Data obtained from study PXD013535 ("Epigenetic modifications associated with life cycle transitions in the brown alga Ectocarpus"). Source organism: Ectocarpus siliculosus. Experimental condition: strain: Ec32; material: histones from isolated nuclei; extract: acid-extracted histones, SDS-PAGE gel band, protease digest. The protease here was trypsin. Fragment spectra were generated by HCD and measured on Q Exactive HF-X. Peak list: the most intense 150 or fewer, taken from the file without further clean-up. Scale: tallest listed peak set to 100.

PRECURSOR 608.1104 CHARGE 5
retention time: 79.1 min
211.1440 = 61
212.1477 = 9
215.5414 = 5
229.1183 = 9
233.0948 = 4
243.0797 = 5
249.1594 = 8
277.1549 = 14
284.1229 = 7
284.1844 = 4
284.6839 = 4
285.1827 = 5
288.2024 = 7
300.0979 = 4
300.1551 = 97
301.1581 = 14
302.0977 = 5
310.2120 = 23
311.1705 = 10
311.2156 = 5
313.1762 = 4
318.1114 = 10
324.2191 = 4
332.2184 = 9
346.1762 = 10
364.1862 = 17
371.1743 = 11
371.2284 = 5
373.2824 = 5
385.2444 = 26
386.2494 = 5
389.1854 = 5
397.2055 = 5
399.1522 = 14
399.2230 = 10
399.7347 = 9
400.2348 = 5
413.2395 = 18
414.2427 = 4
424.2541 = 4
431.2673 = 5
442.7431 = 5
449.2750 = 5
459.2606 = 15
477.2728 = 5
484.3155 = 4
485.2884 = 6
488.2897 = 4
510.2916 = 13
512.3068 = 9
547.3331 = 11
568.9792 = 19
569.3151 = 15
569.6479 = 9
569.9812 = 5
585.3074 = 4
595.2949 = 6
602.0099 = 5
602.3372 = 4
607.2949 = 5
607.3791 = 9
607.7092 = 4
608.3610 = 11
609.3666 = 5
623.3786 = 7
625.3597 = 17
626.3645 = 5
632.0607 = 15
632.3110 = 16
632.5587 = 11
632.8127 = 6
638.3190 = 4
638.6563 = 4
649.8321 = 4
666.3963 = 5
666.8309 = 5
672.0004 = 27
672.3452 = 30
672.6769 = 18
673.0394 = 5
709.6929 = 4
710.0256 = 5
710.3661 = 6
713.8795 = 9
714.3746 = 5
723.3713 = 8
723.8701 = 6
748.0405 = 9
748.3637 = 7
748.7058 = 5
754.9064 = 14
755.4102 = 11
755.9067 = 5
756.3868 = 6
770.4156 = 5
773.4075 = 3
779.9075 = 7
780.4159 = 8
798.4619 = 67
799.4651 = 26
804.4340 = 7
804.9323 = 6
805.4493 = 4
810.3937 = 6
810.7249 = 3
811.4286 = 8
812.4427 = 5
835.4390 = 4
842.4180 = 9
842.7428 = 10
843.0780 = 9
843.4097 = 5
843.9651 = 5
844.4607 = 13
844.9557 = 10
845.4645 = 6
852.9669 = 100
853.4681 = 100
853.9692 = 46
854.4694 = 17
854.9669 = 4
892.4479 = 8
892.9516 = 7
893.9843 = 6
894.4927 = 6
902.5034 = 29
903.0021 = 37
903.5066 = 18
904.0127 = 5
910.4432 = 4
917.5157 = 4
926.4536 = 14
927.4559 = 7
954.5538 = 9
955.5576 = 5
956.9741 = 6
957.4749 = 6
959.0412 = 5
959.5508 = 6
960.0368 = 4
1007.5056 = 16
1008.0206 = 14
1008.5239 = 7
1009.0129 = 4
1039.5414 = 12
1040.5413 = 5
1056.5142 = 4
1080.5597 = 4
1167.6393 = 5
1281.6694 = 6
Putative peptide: VAEVLPGEDITEDEIKELGDKMHAELR (secure, 99%)
Modifications: none; Formula: C130H214N34O47S; Monoisotopic mass: 3035.5121 Da; Precursor mass error: +1.1 ppm; Matched intensity: 22%; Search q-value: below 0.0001; Measured neutral mass: 3035.516 Da; Order not shown by the fragments: V1-E3, P6-E8, D13-E14, G19-D20, A24-E25, L26-R27
Annotated peaks:
  284.12 internal PGE
  288.20 y2
  300.16 b3
  301.16 b3 iso1
  302.10 internal GED
  310.21 internal VLP
  311.22 internal VLP iso1
  313.18 y5 2+
  371.23 a4
  397.21 internal LPGE
  399.15 internal PGED
  399.22 b4
  442.74 y7 2+
  484.32 a5
  488.29 y4
  512.31 b5
  585.31 y10 2+
  595.29 y15 3+
  638.32 y16 3+
  638.66 y16 3+ iso1
  649.83 y11 2+
  672.00 y17 3+
  709.69 y18 3+
  710.03 y18 3+ iso1
  710.37 y18 3+ iso2
  713.88 y12 2+
  714.37 y12 2+ iso1
  748.04 y19 3+
  756.39 y6
  770.42 y13 2+
  842.42 y22 3+
  892.45 y15 2+
  892.95 y15 2+ iso1
  910.44 b9
  956.97 y16 2+
  957.47 y16 2+ iso1
  1007.51 y17 2+
  1056.51 y9
Likely co-fragmented peptide: LADIPIVPVNLNKIDADHDLLK [z=4] - y3 373.28, b4 413.24, b5 510.29, b6 623.38, y7 811.43, y8 926.45, y9 1039.54, y10 1167.64, y11 1281.67